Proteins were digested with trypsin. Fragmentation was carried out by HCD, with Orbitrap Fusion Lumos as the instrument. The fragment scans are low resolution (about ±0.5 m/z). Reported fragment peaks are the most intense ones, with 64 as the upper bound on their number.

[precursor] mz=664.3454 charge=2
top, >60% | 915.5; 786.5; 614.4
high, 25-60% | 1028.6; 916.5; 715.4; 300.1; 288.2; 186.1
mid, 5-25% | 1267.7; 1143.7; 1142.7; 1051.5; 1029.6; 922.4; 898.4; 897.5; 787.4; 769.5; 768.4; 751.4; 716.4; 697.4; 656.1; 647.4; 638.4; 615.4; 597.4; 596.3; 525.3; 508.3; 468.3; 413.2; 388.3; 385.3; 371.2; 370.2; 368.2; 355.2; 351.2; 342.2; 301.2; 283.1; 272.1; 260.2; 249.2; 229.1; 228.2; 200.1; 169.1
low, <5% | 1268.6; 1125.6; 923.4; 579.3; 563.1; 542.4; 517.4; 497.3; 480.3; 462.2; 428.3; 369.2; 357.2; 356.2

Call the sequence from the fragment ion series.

Precursor m/z 664.3454 at 2+ works out to 1326.676 Da neutral mass.

The y ions, taken from the C-terminus, build up from water plus a proton (19.018):
y2 260.2: +241.2 = possibly K/Q + L/I
y3 388.3: +128.1 = K/Q
y4 517.4: +129.1 = E
y5 614.4: +97.0 = P
y6 715.4: +101.0 = T
y7 786.5: +71.1 = A
y8 915.5: +129.0 = E
y9 1028.6: +113.1 = L/I
y10 1142.7: +114.1 = N
MH+ - last y ion: 185.0 = possibly A + N, or G + K/Q

b fragments, read from the N-terminus, starting with one proton (1.007):
b2 186.1: +185.1 = possibly A + N, or G + K/Q
b3 300.1: +114.0 = N
b4 413.2: +113.1 = L/I
b5 542.4: +129.2 = E

Together the steps give [gap 185.1]NLEATPE(K/Q)[gap 241.2], with each open stretch written as its mass. Any L could be I.

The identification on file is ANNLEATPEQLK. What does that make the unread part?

AN accounts for the 185.1 gap (calc. 185.080).
LK accounts for the 241.2 gap (calc. 241.179).
Total: 1326.678 Da calculated, 1326.676 Da from the precursor.

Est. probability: 0.99
Interpreted peaks: y2 (260.2), y3 (388.3), y4 (517.4), y5 (614.4), y6 (715.4), y7 (786.5), y8 (915.5), y9 (1028.6), y10 (1142.7), b2 (186.1), b3 (300.1), b4 (413.2), b5 (542.4), y3-H2O (370.2), y7-H2O (768.4), y8-H2O (897.5), y10-NH3 (1125.6), b2-NH3 (169.1), b3-NH3 (283.1), b5-NH3 (525.3), b9-H2O (922.4), b10-NH3 (1051.5), a3 (272.1), a4 (385.3), y5+i (615.4), y6+i (716.4), y7+i (787.4), y8-H2O+i (898.4), y8+i (916.5), y9+i (1029.6), y10+i (1143.7)